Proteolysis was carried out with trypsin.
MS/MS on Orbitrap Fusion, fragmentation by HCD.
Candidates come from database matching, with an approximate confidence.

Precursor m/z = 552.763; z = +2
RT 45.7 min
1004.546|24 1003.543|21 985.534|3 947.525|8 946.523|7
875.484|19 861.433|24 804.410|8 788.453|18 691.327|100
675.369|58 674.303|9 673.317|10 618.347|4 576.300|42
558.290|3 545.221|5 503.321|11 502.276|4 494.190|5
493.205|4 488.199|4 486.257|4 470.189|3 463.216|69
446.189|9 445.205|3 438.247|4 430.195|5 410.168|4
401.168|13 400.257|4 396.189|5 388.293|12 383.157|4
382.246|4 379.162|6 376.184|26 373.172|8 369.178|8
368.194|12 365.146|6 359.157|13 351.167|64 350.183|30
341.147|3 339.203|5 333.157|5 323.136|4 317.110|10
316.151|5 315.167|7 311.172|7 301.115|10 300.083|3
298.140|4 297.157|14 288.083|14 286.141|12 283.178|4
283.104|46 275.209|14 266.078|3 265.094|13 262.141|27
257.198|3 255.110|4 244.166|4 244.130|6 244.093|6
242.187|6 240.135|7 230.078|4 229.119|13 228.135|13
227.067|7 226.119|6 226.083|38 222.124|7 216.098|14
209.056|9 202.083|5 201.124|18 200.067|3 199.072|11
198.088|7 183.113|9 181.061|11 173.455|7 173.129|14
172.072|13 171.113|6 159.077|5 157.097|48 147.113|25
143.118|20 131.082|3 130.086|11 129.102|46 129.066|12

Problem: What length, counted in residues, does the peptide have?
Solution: The peptide is 10 residues long.

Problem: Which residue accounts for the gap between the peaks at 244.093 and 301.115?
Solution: The two peaks differ by 57.022; this matches glycine (G), residue mass 57.021.

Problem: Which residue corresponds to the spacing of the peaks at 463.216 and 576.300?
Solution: Gap: 113.084 | Match: leucine or isoleucine (L/I) | Residue mass: 113.084

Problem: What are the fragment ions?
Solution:
- y1 +K, 147.113
- y2 +D, 262.141
- y3 +N, 376.184
- y4 +S, 463.216
- y5 +L, 576.300
- y6 +D, 691.327
- y7 +I, 804.410
- y8 +G, 861.433
- b2 +EN, 244.093
- b3 +G, 301.115
- y1-H2O, 129.102
- y1-NH3, 130.086
- y2-H2O, 244.130
- y3-NH3, 359.157
- y4-H2O, 445.205
- y4-NH3, 446.189
- y5-H2O, 558.290
- y6-H2O, 673.317
- y6-NH3, 674.303
- b2-H2O, 226.083
- b2-NH3, 227.067
- b3-H2O, 283.104
- b4-H2O, 396.189
- a2, 216.098
- GID internal, 286.141
- DLS-H2O internal, 298.140
- DLS internal, 316.151
- SND internal, 317.110
- DLSN internal, 430.195

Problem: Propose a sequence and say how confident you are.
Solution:
* ENGIDLSNDK: very strong, 99%
Another precursor seems to contribute: VGASIGDDLKK (2+, m/z 551.81): b2 157.097, b3 228.135, y2 275.209, b4 315.167, y3 388.293, y4 503.321, y5 618.347, y6 675.369, y7 788.453, y8 875.484, y9 946.523, y10 1003.543